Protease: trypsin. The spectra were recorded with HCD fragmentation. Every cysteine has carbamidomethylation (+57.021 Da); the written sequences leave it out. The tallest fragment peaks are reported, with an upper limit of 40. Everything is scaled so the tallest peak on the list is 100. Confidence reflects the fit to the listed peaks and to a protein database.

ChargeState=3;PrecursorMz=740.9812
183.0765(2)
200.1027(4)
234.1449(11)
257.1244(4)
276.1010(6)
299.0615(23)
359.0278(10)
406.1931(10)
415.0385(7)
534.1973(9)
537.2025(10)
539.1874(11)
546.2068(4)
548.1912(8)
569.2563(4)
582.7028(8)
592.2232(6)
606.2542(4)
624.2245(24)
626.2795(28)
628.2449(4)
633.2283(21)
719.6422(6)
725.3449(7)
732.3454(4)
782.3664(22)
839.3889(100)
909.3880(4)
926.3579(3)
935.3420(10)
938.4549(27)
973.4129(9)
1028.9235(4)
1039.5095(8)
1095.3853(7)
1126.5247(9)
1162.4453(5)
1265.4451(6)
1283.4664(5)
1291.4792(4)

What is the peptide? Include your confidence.
  M(ox)QEDRDGSCSTVGGVGYGDSK	firm

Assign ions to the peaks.
y2+ 234.1449
b2+ 276.1010
y4+ 406.1931
b9-H2O++ 539.1874
b9++ 548.1912
y5+ 569.2563
b10-H2O++ 582.7028
y6+ 626.2795
b11-H2O++ 633.2283
prec-CH4SO+++ 719.6422
y7+ 725.3449
y8+ 782.3664
y9+ 839.3889
b8+ 935.3420
y10+ 938.4549
y19++ 973.4129
y20-NH3++ 1028.9235
y11+ 1039.5095
b9+ 1095.3853
y12+ 1126.5247
b11-H2O+ 1265.4451
b11+ 1283.4664

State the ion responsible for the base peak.
m/z 839.3889 represents y9+, namely the last 9 residues (GGVGYGDSK), charge 1+.